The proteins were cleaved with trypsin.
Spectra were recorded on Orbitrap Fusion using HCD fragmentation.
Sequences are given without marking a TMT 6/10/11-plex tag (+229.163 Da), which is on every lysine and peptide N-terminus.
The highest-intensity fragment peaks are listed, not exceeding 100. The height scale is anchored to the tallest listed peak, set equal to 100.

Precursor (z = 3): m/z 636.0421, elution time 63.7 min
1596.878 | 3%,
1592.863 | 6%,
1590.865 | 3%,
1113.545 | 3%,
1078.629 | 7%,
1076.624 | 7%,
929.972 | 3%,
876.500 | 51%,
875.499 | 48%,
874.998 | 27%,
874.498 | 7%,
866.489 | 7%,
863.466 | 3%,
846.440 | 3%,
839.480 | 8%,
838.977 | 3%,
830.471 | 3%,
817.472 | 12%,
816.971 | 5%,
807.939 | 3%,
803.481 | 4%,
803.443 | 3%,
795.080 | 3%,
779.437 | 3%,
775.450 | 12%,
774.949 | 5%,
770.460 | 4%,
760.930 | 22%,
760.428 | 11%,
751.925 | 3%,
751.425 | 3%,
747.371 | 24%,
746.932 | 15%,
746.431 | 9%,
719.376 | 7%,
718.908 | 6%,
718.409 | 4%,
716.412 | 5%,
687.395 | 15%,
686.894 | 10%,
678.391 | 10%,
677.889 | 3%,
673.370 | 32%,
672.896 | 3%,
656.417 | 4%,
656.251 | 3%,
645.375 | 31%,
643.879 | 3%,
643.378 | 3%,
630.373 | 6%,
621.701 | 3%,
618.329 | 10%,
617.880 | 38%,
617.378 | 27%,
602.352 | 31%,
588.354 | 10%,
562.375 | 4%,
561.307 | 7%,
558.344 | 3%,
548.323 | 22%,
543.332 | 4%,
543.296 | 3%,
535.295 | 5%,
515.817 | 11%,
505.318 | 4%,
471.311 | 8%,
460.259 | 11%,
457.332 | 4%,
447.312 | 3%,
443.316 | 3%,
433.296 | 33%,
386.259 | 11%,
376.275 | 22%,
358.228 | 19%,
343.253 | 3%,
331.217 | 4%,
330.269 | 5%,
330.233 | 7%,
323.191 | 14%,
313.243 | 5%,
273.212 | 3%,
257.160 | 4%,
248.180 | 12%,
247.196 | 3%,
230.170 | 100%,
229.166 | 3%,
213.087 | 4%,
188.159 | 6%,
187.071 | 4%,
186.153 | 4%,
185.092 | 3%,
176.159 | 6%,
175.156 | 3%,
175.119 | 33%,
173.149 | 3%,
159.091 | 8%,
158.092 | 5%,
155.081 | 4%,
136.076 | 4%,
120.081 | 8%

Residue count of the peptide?
Residue count: 13.

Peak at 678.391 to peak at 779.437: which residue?
The match is threonine (T): gap 101.046, residue mass 101.048.

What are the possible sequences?
QLSDKPTGSFLVR (very high)

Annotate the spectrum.
imm. F = 120.081 | y1-17 = 158.092 | y1 = 175.119 | whole tag = 230.170 | y2-17 = 257.160 | a1 = 330.233 | b1 = 358.228 | a2 = 443.316 | b2 = 471.311 | b5(2+) = 515.817 | b3 = 558.344 | y9(2+) = 617.378 | y9(2+) 13C = 617.880 | prec-17(3+) = 630.373 | b8(2+) = 643.378 | b8(2+) 13C = 643.879 | a4 = 645.375 | b4 = 673.370 | b9-18(2+) = 677.889 | y6 = 678.391 | b9(2+) = 686.894 | b9(2+) 13C = 687.395 | y11(2+) = 718.409 | y11(2+) 13C = 718.908 | b10-18(2+) = 751.425 | b10-18(2+) 13C = 751.925 | b10(2+) = 760.428 | y12(2+) = 774.949 | y7 = 779.437 | b11(2+) = 816.971 | y8 = 876.500

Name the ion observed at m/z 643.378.
Identity of m/z 643.378: b8(2+) - the first 8 residues (QLSDKPTG), charge 2+.

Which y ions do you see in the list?
y1, y6, y7, y8, y9, y11 and y12.

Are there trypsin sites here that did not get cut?
Zero.